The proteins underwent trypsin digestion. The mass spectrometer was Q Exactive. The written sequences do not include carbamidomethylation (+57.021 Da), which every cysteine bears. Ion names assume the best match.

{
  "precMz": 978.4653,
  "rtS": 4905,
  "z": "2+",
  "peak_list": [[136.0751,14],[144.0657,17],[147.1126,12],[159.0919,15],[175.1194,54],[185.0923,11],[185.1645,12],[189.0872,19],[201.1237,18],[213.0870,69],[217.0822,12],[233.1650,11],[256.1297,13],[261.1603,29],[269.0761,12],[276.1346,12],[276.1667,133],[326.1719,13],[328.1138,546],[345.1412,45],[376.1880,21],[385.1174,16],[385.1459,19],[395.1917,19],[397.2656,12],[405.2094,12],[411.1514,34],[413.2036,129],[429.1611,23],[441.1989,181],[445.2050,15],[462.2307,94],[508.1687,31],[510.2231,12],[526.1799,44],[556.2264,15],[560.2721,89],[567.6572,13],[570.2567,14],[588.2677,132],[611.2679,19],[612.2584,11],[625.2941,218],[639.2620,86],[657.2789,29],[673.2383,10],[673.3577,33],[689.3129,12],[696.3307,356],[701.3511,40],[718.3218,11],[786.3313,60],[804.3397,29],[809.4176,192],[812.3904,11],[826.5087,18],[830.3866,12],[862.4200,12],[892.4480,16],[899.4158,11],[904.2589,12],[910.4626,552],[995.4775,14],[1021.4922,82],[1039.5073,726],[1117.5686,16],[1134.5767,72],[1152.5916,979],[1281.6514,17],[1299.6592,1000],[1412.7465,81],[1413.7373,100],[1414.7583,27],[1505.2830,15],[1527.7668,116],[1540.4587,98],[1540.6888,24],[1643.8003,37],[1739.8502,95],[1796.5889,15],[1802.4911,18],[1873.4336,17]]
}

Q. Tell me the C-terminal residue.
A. Arginine, written R.

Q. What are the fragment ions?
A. {"y1 +R": 175.1194, "y2 +T": 276.1667, "y3 +E": 405.2094, "y4 +G": 462.2307, "y5 +Y": 625.2941, "y6 +A": 696.3307, "y7 +L": 809.4176, "y8 +T": 910.4626, "y9 +E": 1039.5073, "y10 +L": 1152.5916, "y11 +F": 1299.6592, "y12 +L": 1412.7465, "y13 +D": 1527.7668, "y15 +PD": 1739.8502, "b2 +DT": 217.0822, "b4 +PD": 429.1611, "b6 +DL": 657.2789, "b7 +F": 804.3397, "y4-NH3": 445.2050, "y8-H2O": 892.4480, "y9-H2O": 1021.4922, "y10-H2O": 1134.5767, "y11-H2O": 1281.6514, "b4-H2O": 411.1514, "b5-H2O": 526.1799, "b6-H2O": 639.2620, "b7-H2O": 786.3313, "b8-H2O": 899.4158, "a2": 189.0872, "internal-PD-CO": 185.0923, "internal-PD": 213.0870, "internal-LF-CO": 233.1650, "internal-LF": 261.1603, "internal-PDD": 328.1138, "internal-DLF": 376.1880, "internal-PDDL": 441.1989, "internal-PDDLF": 588.2677, "internal-PDDLFL": 701.3511, "imm. Y": 136.0751}

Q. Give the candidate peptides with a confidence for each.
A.
1. DTPDDLFLETLAYGETR | 99%

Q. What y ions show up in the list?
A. y1, y2, y3, y4, y5, y6, y7, y8, y9, y10, y11, y12, y13 and y15.

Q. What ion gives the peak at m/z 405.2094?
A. Assignment for m/z 405.2094: y3, i.e. the last 3 residues (ETR), charge 1+.

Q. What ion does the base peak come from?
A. m/z 1299.6592 is identified as y11, representing the last 11 residues (FLETLAYGETR), charge 1+.